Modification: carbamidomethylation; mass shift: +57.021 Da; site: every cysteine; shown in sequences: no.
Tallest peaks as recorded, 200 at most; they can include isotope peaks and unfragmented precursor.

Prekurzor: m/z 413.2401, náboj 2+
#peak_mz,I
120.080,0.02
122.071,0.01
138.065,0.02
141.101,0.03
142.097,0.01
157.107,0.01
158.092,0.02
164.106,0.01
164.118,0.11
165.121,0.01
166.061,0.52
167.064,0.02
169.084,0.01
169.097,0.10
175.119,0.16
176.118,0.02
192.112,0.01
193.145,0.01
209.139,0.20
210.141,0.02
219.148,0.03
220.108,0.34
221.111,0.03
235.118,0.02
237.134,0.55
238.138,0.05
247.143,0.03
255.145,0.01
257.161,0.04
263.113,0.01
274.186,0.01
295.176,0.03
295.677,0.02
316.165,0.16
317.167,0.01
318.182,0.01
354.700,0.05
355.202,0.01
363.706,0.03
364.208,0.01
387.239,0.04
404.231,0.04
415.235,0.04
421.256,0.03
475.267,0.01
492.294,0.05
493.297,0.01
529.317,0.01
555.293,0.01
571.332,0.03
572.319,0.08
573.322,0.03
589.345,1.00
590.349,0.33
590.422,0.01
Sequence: VHPAFVR - very high, 99%
Modifications: none | Elemental formula: C39H60N12O8 | Explained intensity: 71% | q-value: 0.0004 | Order not shown by the fragments: none
Ions assigned: 175.119 -> y1 | 274.186 -> y2 | 421.256 -> y3 | 492.294 -> y4 | 589.345 -> y5 | 295.176 -> y5^2 | 363.706 -> y6^2 | 237.134 -> b2 | 157.107 -> y1-18 | 158.092 -> y1-17 | 257.161 -> y2-17 | 475.267 -> y4-17 | 572.319 -> y5-17 | 209.139 -> a2 | 404.231 -> precursor-18^2 | 141.101 -> internal PA-28 | 169.097 -> internal PA | 219.148 -> internal FV-28 | 235.118 -> internal HP | 247.143 -> internal FV | 316.165 -> internal PAF | 318.182 -> internal AFV | 415.235 -> internal PAFV | 120.080 -> immonium F | 210.141 -> a2+i | 238.138 -> b2+i | 295.677 -> y5^2+i | 317.167 -> internal PAF+i | 364.208 -> y6^2+i | 493.297 -> y4+i | 573.322 -> y5-17+i | 590.349 -> y5+i

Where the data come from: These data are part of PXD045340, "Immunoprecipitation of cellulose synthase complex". Material from Arabidopsis thaliana was analysed. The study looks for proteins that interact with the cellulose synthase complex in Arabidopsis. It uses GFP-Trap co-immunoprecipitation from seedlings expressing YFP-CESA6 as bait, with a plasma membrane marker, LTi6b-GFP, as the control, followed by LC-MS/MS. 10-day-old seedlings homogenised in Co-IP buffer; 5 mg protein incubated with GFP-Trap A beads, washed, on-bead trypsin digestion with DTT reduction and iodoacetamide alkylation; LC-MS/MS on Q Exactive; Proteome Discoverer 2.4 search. Sample details: material: seedlings; genotype: expressing LTi6b-GFP; treatment: control bait LTi6b-GFP; time: 10 days old; extract: GFP-Trap immunoprecipitation, on-bead trypsin digest. The digesting enzyme was trypsin. Instrument used: Q Exactive. Fragmentation used: HCD.